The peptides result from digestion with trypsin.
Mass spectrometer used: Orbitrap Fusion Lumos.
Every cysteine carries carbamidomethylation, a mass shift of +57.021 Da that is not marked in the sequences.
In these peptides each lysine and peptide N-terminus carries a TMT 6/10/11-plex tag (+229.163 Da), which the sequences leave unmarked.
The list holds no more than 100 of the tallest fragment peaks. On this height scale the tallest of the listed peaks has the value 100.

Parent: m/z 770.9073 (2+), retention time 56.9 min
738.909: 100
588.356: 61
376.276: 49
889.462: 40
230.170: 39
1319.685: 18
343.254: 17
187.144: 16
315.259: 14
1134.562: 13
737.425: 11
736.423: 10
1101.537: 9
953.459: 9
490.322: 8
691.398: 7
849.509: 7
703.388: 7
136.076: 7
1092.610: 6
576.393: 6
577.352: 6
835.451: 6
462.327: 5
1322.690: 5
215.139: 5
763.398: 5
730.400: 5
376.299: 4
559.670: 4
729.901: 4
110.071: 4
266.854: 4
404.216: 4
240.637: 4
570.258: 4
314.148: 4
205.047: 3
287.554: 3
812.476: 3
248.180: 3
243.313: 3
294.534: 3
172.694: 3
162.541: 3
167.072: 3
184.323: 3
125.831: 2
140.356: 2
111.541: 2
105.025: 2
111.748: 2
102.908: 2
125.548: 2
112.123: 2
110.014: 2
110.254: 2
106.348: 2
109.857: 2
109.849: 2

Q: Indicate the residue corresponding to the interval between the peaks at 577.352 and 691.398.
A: Taking the difference yields 114.046, in agreement with asparagine (N), residue mass 114.043.

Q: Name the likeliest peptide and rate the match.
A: IFSNM[Oxidation]DPDK
Est. probability: 0.99
Alternative assignments: none in contention

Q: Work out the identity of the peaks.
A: 738.909 -> parent-CH4SO 2+, 588.356 -> y3, 376.276 -> y1, 889.462 -> b6-CH4SO, 230.170 -> whole tag, 343.254 -> b1, 315.259 -> a1, 1134.562 -> y8-CH4SO, 1101.537 -> b8-CH4SO, 953.459 -> b6, 490.322 -> b2, 691.398 -> b4, 703.388 -> y4, 577.352 -> b3, 462.327 -> a2

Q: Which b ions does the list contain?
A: b1, b2, b3, b4 and b6.

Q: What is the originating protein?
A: Endoribonuclease LACTB2 (LACTB2, A0ABI7W6Y1), residues 274 to 282.

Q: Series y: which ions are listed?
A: y1, y3 and y4.